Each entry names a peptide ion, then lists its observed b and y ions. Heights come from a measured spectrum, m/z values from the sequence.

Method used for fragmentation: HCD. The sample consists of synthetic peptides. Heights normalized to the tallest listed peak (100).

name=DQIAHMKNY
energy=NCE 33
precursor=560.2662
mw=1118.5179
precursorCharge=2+
mz, intensity, Annotation
182.081, 19, y1
244.093, 100, b2
296.124, 12, y2
346.663, 5, y5++
357.177, 15, b3
382.181, 3, y6++
412.708, 2, b7++
424.219, 17, y3
428.214, 4, b4
438.723, 4, y7++
469.729, 7, b8++
502.753, 1, y8++
555.260, 13, y4
565.273, 22, b5
692.318, 22, y5
696.313, 12, b6
763.356, 26, y6
824.408, 11, b7
876.440, 16, y7
938.451, 3, b8

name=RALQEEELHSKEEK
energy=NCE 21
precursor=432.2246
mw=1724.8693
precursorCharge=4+
mz, intensity, Annotation
147.113, 2, y1
171.118, 2, b3++
228.146, 59, b2
235.148, 25, b4++
276.155, 7, y2
299.669, 7, b5++
310.666, 1, y5++
341.230, 80, b3
364.190, 2, b6++
376.856, 2, y9+++
379.196, 5, y6++
405.198, 1, y3
419.870, 3, y10+++
428.712, 4, b7++
435.738, 15, y7++
462.556, 5, y11+++
469.288, 37, b4
500.259, 44, y8++
564.780, 73, y9++
598.331, 11, b5
629.302, 100, y10++
693.331, 5, y11++
757.384, 2, y6

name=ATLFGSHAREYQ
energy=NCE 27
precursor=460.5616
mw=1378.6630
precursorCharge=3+
mz, intensity, Annotation
147.076, 9, y1
173.092, 20, b2
310.140, 2, y2
402.193, 9, y6++
445.709, 6, y7++
474.220, 34, y8++
547.754, 100, y9++
595.283, 9, y4
604.296, 85, y10++
654.820, 20, y11++
666.321, 9, y5
803.379, 5, y6
890.411, 2, y7
947.433, 11, y8
1094.501, 3, y9

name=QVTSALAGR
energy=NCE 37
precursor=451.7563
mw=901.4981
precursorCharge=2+
mz, intensity, Annotation
175.119, 38, y1
228.134, 7, b2
232.140, 14, y2
303.178, 34, y3
329.182, 3, b3
416.262, 44, y4
487.299, 42, y5
574.331, 52, y6
675.378, 100, y7
774.447, 7, y8